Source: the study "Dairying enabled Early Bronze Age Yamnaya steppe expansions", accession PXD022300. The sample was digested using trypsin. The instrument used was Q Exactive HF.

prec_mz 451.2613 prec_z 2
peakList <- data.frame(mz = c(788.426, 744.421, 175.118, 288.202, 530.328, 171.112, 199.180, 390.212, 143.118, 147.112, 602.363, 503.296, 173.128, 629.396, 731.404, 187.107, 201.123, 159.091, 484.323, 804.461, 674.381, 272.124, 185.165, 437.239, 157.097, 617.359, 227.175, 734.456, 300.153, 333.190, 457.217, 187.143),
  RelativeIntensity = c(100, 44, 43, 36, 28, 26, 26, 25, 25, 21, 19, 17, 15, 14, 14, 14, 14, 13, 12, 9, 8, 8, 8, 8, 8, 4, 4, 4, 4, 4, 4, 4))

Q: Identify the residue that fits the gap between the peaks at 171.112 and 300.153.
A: Measured gap 129.041 versus residue mass 129.043: a match to glutamate (E).

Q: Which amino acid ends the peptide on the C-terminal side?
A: K = lysine.

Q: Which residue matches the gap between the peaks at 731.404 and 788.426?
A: The gap comes to 57.022. The residue that fits is glycine (G), residue mass 57.021.

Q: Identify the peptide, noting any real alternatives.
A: IGEVLGWK
Confidence: secure, 99%
Next best: none found

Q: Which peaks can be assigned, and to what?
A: [(147.11, "y1 +K"), (333.19, "y2 +W"), (390.21, "y3 +G"), (503.30, "y4 +L"), (602.36, "y5 +V"), (731.40, "y6 +E"), (788.43, "y7 +G"), (171.11, "b2 +IG"), (300.15, "b3 +E"), (143.12, "a2"), (159.09, "immonium W")]

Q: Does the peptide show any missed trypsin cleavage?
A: None present.